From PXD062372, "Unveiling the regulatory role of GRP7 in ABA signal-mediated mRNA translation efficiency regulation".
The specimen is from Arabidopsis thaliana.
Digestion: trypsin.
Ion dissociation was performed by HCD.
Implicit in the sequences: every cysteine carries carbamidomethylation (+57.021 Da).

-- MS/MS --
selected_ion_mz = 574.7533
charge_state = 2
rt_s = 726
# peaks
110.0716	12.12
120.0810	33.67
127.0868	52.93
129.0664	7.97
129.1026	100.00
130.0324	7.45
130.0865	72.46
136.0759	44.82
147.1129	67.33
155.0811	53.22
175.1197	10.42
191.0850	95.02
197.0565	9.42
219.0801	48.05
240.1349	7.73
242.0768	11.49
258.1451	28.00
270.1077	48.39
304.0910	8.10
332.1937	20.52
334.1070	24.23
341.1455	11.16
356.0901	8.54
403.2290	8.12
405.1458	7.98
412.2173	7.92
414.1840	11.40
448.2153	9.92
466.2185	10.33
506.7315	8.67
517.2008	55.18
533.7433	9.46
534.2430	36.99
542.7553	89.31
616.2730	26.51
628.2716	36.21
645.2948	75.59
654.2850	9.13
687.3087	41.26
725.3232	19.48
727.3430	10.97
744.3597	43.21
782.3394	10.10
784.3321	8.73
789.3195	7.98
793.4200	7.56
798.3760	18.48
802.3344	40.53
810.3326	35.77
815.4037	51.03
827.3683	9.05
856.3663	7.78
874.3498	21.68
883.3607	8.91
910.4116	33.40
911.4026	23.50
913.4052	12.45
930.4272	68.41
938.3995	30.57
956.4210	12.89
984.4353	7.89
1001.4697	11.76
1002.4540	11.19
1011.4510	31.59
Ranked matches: unassigned
Neutral mass: 1147.492 Da